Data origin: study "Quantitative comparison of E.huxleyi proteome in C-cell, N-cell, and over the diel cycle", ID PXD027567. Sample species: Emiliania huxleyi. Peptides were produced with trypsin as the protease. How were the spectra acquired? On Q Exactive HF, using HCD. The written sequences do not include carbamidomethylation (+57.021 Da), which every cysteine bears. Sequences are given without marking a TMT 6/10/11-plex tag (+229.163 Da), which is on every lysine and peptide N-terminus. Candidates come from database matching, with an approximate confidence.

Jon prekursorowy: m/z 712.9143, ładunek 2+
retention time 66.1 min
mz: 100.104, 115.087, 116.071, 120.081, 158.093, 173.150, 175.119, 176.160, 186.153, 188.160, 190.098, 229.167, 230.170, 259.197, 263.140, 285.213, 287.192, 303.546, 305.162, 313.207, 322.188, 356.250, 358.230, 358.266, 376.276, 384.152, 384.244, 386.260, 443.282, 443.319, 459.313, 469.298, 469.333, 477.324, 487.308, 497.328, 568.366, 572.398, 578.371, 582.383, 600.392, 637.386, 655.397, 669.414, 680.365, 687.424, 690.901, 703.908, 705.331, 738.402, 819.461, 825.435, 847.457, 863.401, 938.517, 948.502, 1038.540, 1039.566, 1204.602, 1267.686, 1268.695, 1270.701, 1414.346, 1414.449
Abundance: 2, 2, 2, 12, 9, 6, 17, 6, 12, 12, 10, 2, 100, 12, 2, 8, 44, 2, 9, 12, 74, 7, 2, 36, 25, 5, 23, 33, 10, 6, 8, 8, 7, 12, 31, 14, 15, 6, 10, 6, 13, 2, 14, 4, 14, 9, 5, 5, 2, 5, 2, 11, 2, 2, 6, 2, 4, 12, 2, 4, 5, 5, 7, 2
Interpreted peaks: 376.276 y1, 477.324 y2, 578.371 y3, 738.402 y4, 825.435 y5, 938.517 y6, 1039.566 y7, 287.192 b1, 386.260 b2, 487.308 b3, 600.392 b4, 687.424 b5, 847.457 b6, 948.502 b7, 469.298 b3-H2O, 582.383 b4-H2O, 669.414 b5-H2O, 259.197 a1, 358.266 a2, 459.313 a3, 572.398 a4, 819.461 a6, 703.908 p-H2O^2+, 230.170 tag ion
Peptide call: GVTISCTTK [confident]
Mods: only the fixed ones; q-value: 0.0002; Observed mass: 1423.814 Da